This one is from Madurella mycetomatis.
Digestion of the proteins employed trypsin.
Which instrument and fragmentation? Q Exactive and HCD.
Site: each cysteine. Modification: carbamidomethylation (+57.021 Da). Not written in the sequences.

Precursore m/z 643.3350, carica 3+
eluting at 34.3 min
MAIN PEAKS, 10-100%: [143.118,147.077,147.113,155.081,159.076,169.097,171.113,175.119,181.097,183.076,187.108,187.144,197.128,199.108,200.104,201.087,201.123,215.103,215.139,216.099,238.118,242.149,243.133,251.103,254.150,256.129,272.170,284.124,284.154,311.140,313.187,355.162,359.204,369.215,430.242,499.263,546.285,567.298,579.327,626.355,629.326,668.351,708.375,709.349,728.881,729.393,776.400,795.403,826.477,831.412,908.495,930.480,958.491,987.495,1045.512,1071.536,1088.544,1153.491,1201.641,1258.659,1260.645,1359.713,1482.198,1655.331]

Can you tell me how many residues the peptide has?
19 residues long.

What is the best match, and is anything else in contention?
LEAGTPTGLTGVYTHASPR (prob. 99%)

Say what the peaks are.
GL-CO internal at 143.118 | GT internal at 159.076 | GL internal at 171.113 | y1 at 175.119 | TP-H2O internal at 181.097 | EA-H2O internal at 183.076 | TP internal at 199.108 | EA internal at 201.087 | a2 at 215.139 | GTP-H2O internal at 238.118 | b2 at 243.133 | GTP internal at 256.129 | y2 at 272.170 | y5²⁺ at 284.154 | y3 at 359.204 | PTGL internal at 369.215 | y4 at 430.242 | y5 at 567.298 | y6 at 668.351 | b8-H2O at 709.349 | y14²⁺ at 728.881 | b16-H2O²⁺ at 776.400 | y7 at 831.412 | y8 at 930.480 | y9 at 987.495 | y10-NH3 at 1071.536 | y10 at 1088.544 | y11 at 1201.641 | y12 at 1258.659 | b13 at 1260.645 | y13 at 1359.713

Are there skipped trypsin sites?
It has none.